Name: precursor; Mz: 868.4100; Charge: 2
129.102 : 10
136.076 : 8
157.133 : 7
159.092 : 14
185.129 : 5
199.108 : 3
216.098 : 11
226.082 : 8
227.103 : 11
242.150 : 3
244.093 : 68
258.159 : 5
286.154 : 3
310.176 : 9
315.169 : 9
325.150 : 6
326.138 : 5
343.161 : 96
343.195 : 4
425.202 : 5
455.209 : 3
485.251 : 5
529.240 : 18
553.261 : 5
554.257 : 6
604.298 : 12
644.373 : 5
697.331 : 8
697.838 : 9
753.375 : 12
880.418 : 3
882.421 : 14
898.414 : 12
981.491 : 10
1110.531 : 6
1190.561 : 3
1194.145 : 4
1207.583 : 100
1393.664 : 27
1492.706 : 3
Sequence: NEVWPEVESLQDYK, probability 99%
Modifications: none
Monoisotopic mass: 1734.8101 Da
Mass error: -2.7 ppm
Explained intensity: 90%
Cleavages seen: 10 of 13
Protein match: Cyclin-dependent kinase 1 (CDK1, P06493)
Species: Homo sapiens
Stretches of unproven order: N1-E2, S9-L10, Y13-K14
Fragment ions:
y2: 310.176
y3: 425.202
y4: 553.261
y6: 753.375
y7: 882.421
y8: 981.491
y9: 1110.531
y10: 1207.583
y10++: 604.298
y11: 1393.664
y11++: 697.331
b2: 244.093
b3: 343.161
b4: 529.240
y1-H2O: 129.102
y10-NH3: 1190.561
b2-H2O: 226.082
b3-H2O: 325.150
b3-NH3: 326.138
a2: 216.098
a3: 315.169
internal PE-CO: 199.108
internal PE: 227.103
internal LQ: 242.150
internal VW-CO: 258.159
internal VW: 286.154
Imm-Y: 136.076
Imm-W: 159.092
y11++ M+1: 697.838

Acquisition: Species of origin: Homo sapiens. The technique used to fragment the peptides was HCD.